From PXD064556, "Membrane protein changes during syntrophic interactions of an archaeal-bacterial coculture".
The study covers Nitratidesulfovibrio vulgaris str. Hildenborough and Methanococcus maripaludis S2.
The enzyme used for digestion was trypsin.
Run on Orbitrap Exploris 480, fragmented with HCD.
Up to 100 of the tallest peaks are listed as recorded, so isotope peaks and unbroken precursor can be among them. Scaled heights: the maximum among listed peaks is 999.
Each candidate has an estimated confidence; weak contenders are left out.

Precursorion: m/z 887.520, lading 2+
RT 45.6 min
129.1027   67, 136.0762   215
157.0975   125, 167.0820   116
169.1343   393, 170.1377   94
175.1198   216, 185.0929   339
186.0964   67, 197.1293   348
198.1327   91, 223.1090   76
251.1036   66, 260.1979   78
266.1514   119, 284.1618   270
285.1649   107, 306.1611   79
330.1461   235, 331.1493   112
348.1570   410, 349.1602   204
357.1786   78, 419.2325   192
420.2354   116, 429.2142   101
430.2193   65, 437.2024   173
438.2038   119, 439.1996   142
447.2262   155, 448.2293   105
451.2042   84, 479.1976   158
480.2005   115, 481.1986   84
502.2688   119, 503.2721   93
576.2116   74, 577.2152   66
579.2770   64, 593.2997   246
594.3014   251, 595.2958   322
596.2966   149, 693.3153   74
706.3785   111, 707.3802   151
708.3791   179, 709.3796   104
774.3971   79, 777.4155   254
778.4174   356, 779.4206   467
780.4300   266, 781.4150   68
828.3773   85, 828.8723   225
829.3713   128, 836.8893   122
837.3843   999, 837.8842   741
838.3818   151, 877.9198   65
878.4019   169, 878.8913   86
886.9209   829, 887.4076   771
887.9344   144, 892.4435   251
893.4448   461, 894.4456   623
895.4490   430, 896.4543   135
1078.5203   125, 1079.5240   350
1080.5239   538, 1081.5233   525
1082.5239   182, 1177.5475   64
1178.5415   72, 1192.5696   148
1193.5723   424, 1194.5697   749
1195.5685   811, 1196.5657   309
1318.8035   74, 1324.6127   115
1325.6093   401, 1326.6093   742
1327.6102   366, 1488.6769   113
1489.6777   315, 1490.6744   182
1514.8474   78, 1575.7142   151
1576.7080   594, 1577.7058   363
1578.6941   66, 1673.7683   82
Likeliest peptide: ELNVFFLGRIPLDIK
Confidence: 0.90
Modified residues: none | Elemental formula: C85H136N20O21 | Monoisotopic mass: 1773.0189 Da | Backbone bonds with an ion: 3 of 14 | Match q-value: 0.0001 | Source protein: Iron-sulfur cluster carrier protein (MMP0704, Q6LZC5) | Species: Methanococcus maripaludis | Precursor neutral mass: 1773.025 Da | Residues the ladder does not order: E1-N3, F5-D13, I14-K15
Fragment matches:
| m/z | ion |
|---|---|
| 129.1027 | y1-H2O |
| 260.1979 | y2 |
| 357.1786 | b3 |
| 1318.8035 | y11 |
| 1514.8474 | b13 |